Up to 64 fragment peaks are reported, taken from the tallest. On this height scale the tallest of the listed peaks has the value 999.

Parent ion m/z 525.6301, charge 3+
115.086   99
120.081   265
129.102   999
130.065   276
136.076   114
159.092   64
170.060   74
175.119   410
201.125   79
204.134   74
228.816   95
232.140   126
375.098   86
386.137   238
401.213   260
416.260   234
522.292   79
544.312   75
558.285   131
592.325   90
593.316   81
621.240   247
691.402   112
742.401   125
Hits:
#1 KSINDIAAATDKLSK (about even)
Assigned peaks: 129.10 is y1-H2O+, 558.29 is b5+, 691.40 is y6+, 742.40 is b7+

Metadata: The biological source of the sample is Caulobacter vibrioides. Sample details: strain: NA1000 derivative; material: cells; extract: anti-FLAG co-immunoprecipitation after formaldehyde crosslinking. For digestion, trypsin was used. Mass spectrometer Q Exactive Plus, fragmentation HCD.